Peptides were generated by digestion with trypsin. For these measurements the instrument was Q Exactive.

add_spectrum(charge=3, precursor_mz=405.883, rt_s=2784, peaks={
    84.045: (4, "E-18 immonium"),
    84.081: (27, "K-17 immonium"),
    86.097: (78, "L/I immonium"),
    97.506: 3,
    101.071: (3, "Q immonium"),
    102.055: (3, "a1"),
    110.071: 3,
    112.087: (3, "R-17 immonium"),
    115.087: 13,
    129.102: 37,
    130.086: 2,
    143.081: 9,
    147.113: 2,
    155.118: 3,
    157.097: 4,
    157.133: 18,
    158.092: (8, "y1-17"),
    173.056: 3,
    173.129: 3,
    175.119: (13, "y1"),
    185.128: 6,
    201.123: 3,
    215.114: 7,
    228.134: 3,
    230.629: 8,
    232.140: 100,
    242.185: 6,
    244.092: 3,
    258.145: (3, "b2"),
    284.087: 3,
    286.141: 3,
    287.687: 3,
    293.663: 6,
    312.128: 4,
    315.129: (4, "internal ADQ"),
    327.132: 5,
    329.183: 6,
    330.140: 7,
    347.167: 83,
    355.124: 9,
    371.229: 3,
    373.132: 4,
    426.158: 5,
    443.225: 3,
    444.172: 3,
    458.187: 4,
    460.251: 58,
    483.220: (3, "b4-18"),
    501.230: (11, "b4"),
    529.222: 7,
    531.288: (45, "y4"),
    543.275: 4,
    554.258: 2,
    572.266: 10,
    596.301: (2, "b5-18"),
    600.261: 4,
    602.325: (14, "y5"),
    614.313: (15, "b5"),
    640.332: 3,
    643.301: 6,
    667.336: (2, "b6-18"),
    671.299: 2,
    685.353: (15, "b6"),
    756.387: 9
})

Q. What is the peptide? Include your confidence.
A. EKENIADQLR (confident, 99%)

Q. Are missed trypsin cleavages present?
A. 1; cleavage was missed after K2.

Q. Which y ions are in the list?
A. y1, y4 and y5.

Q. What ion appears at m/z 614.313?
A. m/z 614.313 corresponds to b5, i.e. the first 5 residues (EKENI), charge 1+.